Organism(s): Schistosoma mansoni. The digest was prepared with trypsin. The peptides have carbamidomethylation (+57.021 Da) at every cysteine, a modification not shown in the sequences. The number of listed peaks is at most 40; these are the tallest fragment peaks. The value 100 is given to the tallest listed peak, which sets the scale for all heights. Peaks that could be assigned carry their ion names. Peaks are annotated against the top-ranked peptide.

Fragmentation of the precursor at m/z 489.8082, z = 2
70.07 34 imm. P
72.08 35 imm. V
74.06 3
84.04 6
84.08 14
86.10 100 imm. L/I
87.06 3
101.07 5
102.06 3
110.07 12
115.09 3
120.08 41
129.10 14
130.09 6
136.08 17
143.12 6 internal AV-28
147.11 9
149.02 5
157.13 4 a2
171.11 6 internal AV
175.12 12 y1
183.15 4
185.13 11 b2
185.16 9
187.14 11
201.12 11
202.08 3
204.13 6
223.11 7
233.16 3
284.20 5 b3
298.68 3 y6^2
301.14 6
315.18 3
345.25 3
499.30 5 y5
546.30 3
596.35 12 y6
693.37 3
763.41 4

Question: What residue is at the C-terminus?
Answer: R, that is, arginine.

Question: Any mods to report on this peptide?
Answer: None.

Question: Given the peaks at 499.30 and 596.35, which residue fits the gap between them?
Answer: The spacing comes out at 97.05. That corresponds to proline (P), residue mass 97.05.

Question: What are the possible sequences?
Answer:
1) LAVVPPGLGR [firm]